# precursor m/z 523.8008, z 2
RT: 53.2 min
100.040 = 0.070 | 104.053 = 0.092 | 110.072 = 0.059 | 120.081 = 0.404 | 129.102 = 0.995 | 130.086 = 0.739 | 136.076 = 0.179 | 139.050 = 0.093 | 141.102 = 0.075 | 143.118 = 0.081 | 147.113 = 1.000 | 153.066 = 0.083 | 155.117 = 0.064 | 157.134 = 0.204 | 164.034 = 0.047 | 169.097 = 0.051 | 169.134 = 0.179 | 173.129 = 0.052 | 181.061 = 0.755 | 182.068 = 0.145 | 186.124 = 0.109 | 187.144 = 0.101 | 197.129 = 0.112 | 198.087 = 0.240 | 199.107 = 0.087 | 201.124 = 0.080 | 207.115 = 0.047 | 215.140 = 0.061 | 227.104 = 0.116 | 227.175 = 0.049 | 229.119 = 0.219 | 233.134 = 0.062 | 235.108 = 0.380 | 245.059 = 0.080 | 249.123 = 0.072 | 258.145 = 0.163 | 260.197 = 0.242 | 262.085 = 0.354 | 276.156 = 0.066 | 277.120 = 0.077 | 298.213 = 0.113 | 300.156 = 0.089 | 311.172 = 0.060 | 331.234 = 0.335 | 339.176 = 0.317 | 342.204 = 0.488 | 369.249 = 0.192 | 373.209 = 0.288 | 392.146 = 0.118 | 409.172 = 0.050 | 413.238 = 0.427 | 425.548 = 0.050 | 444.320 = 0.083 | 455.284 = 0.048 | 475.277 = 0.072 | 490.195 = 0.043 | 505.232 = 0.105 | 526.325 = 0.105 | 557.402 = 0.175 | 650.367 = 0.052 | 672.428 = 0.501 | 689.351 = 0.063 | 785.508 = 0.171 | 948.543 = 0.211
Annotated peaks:
147.11 y1
129.10 y1-H2O
130.09 y1-NH3
672.43 y6
342.20 int(LDL)
413.24 int(DLIA)
262.09 b2
331.23 y3
260.20 y2
198.09 b2-CH4SO
557.40 y5
785.51 y7
298.21 int(LIA)
104.05 imm M
444.32 y4
245.06 b2-NH3
311.17 b3-CH4SO
455.28 int(LDLI)
490.20 b4
Shortlist:
#1 NM[+15.9949]LDLIAIK - high
Calculated monoisotopic mass: 1045.5842 Da
Precursor mass error: +2.7 ppm
Share of listed intensity explained: 51%
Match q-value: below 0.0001
Measured neutral mass: 1045.587 Da
Order not fixed by the main ion series: N1-M2

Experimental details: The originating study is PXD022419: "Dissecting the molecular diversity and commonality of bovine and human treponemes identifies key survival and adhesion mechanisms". Sample conditions: material: cell pellet. Digestion enzyme: trypsin. MS instrument: Q Exactive.